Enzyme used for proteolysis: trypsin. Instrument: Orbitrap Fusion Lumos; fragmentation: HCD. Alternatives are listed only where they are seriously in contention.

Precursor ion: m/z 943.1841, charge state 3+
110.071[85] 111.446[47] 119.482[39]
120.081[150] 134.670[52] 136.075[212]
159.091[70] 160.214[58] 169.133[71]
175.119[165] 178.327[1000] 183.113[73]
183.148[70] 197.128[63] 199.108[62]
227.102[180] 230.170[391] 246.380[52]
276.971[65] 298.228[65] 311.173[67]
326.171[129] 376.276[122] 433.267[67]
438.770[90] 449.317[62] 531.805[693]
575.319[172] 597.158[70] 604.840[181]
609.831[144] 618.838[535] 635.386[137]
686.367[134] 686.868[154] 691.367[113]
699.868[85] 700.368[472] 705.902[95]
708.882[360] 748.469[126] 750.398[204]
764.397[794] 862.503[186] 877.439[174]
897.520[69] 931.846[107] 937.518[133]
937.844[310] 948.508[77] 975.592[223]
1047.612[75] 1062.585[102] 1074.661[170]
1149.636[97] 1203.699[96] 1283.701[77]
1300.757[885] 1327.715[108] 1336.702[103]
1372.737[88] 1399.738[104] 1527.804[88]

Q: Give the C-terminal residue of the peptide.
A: Arginine, R.

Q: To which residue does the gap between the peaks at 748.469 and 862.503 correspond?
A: The spacing comes out at 114.034. That corresponds to asparagine (N), residue mass 114.043.

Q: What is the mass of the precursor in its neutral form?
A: Subtract 1.00728 from the m/z and multiply the result by 3: 2826.530 Da.

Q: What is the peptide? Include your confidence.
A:
* (+229.16)-GK(+229.16)TMADSSYQPEVLNILSFLR | confident

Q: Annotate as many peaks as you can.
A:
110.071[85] [?] 111.446[47] [?] 119.482[39] [?]
120.081[150] [Imm-F] 134.670[52] [?] 136.075[212] [Imm-Y]
159.091[70] [?] 160.214[58] [?] 169.133[71] [?]
175.119[165] [y1] 178.327[1000] [?] 183.113[73] [?]
183.148[70] [?] 197.128[63] [?] 199.108[62] [int. PE-CO]
227.102[180] [int. PE] 230.170[391] [cleaved tag] 246.380[52] [?]
276.971[65] [?] 298.228[65] [?] 311.173[67] [?]
326.171[129] [int. PEV] 376.276[122] [?] 433.267[67] [?]
438.770[90] [b4²⁺] 449.317[62] [?] 531.805[693] [b6²⁺]
575.319[172] [b7²⁺] 597.158[70] [?] 604.840[181] [?]
609.831[144] [b8-H2O²⁺] 618.838[535] [b8²⁺] 635.386[137] [y5]
686.367[134] [?] 686.868[154] [?] 691.367[113] [b9-H2O²⁺]
699.868[85] [?] 700.368[472] [b9²⁺] 705.902[95] [y12-H2O²⁺]
708.882[360] [?] 748.469[126] [y6] 750.398[204] [?]
764.397[794] [b10²⁺] 862.503[186] [y7] 877.439[174] [b12²⁺]
897.520[69] [?] 931.846[107] [?] 937.518[133] [precursor-NH3³⁺]
937.844[310] [?] 948.508[77] [?] 975.592[223] [y8]
1047.612[75] [?] 1062.585[102] [b6] 1074.661[170] [y9]
1149.636[97] [b7] 1203.699[96] [y10] 1283.701[77] [?]
1300.757[885] [y11] 1327.715[108] [?] 1336.702[103] [?]
1372.737[88] [?] 1399.738[104] [b9] 1527.804[88] [b10]

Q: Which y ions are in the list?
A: y1, y5, y6, y7, y8, y9, y10 and y11.

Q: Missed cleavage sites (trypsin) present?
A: Missed cleavages: 1; C-terminal to K2.

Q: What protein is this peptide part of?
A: Fermitin family homolog 1 (FERMT1, Q9BQL6), residues 474 to 494.